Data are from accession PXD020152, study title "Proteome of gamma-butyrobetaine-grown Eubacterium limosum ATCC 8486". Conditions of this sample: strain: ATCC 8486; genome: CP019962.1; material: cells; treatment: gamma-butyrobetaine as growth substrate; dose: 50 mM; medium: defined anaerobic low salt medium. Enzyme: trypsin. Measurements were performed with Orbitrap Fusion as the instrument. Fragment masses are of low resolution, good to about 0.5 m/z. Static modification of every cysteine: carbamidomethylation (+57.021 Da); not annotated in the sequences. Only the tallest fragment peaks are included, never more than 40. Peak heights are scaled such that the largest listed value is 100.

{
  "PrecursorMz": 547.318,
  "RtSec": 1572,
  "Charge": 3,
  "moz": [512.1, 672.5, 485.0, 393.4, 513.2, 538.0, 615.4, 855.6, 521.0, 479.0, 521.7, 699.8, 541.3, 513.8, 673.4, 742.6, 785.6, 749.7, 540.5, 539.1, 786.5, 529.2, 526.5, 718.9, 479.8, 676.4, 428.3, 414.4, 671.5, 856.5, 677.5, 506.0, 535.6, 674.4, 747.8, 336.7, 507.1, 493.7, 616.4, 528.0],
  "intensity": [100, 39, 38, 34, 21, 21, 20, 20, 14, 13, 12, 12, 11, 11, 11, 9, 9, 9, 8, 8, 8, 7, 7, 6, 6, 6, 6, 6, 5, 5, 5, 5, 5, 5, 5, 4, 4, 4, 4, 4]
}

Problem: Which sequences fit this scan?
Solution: AAGVDSKLIIGGNPVTK [very strong]

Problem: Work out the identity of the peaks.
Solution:
336.7	y7^2
393.4	y8^2
428.3	b9^2
485.0	b10^2
615.4	y6
616.4	y6 M+1
671.5	y13^2
672.5	y7
673.4	y7 M+1
742.6	b8
747.8	b16^2
749.7	y15^2
785.6	y8
855.6	b9
856.5	b9 M+1

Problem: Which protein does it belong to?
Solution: Quaternary-amine-specific corrinoid protein (mtqC, P0DX07), residues 167 to 183.

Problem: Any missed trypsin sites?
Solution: Uncut after K7; total 1.

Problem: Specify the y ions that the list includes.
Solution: y6, y7, y8, y13 and y15.